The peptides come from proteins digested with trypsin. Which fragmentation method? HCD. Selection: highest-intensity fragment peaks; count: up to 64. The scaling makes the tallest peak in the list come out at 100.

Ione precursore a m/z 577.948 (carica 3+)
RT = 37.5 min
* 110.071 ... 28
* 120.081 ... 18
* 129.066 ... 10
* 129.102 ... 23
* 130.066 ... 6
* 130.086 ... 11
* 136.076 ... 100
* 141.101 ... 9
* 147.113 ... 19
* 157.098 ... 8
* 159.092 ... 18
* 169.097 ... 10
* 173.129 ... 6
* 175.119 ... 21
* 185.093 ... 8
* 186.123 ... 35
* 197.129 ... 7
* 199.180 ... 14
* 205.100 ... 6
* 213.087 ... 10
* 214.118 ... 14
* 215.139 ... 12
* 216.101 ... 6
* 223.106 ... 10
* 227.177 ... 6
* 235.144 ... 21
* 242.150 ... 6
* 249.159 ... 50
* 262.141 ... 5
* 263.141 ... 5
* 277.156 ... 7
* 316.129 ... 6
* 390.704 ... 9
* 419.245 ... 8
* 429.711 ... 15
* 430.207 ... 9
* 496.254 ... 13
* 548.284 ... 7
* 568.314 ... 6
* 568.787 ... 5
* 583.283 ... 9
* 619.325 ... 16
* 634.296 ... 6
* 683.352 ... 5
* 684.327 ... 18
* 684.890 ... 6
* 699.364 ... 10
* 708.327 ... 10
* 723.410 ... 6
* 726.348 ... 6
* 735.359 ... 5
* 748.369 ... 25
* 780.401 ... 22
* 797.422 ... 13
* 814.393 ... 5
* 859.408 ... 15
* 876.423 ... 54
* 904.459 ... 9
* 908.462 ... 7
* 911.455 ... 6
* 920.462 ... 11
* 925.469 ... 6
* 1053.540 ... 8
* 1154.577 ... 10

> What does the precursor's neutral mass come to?
The m/z less the proton mass (1.00728), all multiplied by 3, is 1730.822 Da.

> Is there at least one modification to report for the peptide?
No.

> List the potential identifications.
VYWETGAQITSPHDK
Conf.: 0.99
Close rivals: -

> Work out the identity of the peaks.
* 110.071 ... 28 imm. H
* 120.081 ... 18 ?
* 129.066 ... 10 ?
* 129.102 ... 23 y1-H2O
* 130.066 ... 6 ?
* 130.086 ... 11 y1-NH3
* 136.076 ... 100 imm. Y
* 141.101 ... 9 ?
* 147.113 ... 19 y1
* 157.098 ... 8 ?
* 159.092 ... 18 imm. W
* 169.097 ... 10 ?
* 173.129 ... 6 ?
* 175.119 ... 21 ?
* 185.093 ... 8 ?
* 186.123 ... 35 ?
* 197.129 ... 7 ?
* 199.180 ... 14 ?
* 205.100 ... 6 ?
* 213.087 ... 10 ?
* 214.118 ... 14 ?
* 215.139 ... 12 ?
* 216.101 ... 6 ?
* 223.106 ... 10 ?
* 227.177 ... 6 ?
* 235.144 ... 21 a2
* 242.150 ... 6 ?
* 249.159 ... 50 ?
* 262.141 ... 5 y2
* 263.141 ... 5 b2
* 277.156 ... 7 ?
* 316.129 ... 6 ?
* 390.704 ... 9 y7-NH3++
* 419.245 ... 8 ?
* 429.711 ... 15 ?
* 430.207 ... 9 ?
* 496.254 ... 13 y4
* 548.284 ... 7 ?
* 568.314 ... 6 ?
* 568.787 ... 5 y11-H2O++
* 583.283 ... 9 y5
* 619.325 ... 16 ?
* 634.296 ... 6 ?
* 683.352 ... 5 ?
* 684.327 ... 18 y6
* 684.890 ... 6 ?
* 699.364 ... 10 ?
* 708.327 ... 10 ?
* 723.410 ... 6 ?
* 726.348 ... 6 y13-H2O++
* 735.359 ... 5 y13++
* 748.369 ... 25 ?
* 780.401 ... 22 y7-NH3
* 797.422 ... 13 y7
* 814.393 ... 5 ?
* 859.408 ... 15 ?
* 876.423 ... 54 ?
* 904.459 ... 9 ?
* 908.462 ... 7 y8-NH3
* 911.455 ... 6 ?
* 920.462 ... 11 ?
* 925.469 ... 6 y8
* 1053.540 ... 8 y10
* 1154.577 ... 10 y11